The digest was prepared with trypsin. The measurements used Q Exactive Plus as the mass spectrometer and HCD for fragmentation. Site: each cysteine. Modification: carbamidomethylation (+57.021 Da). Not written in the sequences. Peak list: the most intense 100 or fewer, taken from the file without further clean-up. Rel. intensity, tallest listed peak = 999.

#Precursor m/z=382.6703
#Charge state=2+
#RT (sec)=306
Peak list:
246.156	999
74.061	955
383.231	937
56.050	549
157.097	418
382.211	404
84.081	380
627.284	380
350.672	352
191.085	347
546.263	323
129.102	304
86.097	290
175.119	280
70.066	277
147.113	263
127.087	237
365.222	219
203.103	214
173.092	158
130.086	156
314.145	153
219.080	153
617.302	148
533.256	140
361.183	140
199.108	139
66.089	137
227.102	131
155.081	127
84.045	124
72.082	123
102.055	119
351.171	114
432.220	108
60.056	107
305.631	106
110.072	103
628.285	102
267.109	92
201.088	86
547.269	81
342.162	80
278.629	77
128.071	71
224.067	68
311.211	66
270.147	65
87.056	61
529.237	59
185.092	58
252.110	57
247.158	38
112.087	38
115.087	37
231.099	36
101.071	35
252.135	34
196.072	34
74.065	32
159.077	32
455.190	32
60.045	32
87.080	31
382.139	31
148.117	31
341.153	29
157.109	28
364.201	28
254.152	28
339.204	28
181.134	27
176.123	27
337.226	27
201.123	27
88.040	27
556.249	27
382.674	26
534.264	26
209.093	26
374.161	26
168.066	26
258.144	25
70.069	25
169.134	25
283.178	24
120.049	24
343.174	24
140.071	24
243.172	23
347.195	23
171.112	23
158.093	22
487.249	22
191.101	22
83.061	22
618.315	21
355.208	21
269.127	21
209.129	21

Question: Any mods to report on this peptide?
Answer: Yes, namely oxidation on M1.

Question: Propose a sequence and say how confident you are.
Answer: M[Oxidation]ANADAR (confidence 0.99)

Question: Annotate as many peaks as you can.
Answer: 87.056 is imm. N | 88.040 is imm. D | 112.087 is imm. R-NH3 | 120.049 is a_1 | 155.081 is b_2-CH4SO | 157.109 is y_1-H2O | 158.093 is y_1-NH3 | 175.119 is y_1 | 176.123 is y_1 13C | 191.085 is a_2 | 219.080 is b_2 | 246.156 is y_2 | 247.158 is y_2 13C | 343.174 is y_3-H2O | 350.672 is precursor-CH4SO++ | 351.171 is precursor-CH4SO++ 13C | 361.183 is y_3 | 374.161 is precursor-NH3++ | 382.674 is precursor++ | 432.220 is y_4 | 455.190 is b_5-CH4SO | 529.237 is y_5-NH3 | 546.263 is y_5 | 547.269 is y_5 13C | 617.302 is y_6

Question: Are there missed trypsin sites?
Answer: No missed cleavages.